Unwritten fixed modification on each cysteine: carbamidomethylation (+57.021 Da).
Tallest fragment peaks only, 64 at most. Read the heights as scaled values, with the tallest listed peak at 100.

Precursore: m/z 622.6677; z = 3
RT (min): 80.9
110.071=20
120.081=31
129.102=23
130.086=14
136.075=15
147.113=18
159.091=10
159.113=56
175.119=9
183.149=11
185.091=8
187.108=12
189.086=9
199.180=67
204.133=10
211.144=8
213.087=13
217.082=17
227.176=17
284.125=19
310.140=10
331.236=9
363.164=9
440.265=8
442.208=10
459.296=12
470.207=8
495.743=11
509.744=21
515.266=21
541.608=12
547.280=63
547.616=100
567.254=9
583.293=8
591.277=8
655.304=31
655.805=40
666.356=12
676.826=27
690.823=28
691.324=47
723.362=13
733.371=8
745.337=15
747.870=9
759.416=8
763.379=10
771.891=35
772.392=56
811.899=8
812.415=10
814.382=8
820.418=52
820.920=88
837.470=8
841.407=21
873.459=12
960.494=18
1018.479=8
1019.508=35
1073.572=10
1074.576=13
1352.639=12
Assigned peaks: 147.113 is y1, 331.236 is y3, 459.296 is y4, 759.416 is y6, 873.459 is y7, 960.494 is y8, 1073.572 is y9, 723.362 is y12 2+, 771.891 is y13 2+, 820.418 is y14 2+, 547.280 is y14 3+, 227.176 is b2, 129.102 is y1-H2O, 130.086 is y1-NH3, 763.379 is y13-NH3 2+, 811.899 is y14-NH3 2+, 199.180 is a2, 284.125 is internal PDA, 310.140 is internal PPD, 470.207 is internal PDAW, 567.254 is internal PPDAW, 583.293 is internal PDAWL, 110.071 is Imm-H, 136.075 is Imm-Y, 159.091 is Imm-W, 547.616 is y14 3+ isotope, 772.392 is y13 2+ isotope, 820.920 is y14 2+ isotope, 1074.576 is y9 isotope
Best candidate: LLPPDAWLSNHYQALK
Chance of being right: 99%
Modifications: none
Elemental formula: C88H132N22O23
Precursor error: -1.2 ppm
Share of listed intensity explained: 55%
Backbone bonds with an ion: 10 of 15
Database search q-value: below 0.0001
Protein match: Tetratricopeptide repeat-containing protein (TGME49_287480, S8GH21)
Protein's organism: Toxoplasma gondii
Order taken from the database: D5-W7, H11-Y12, A14-L15

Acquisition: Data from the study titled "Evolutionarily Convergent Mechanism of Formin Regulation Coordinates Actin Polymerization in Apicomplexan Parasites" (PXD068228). The material is from Toxoplasma gondii ME49. Sample conditions: strain: ME49; extract: in-gel tryptic digest. Digest: trypsin. Mass spectrometer: Orbitrap Eclipse.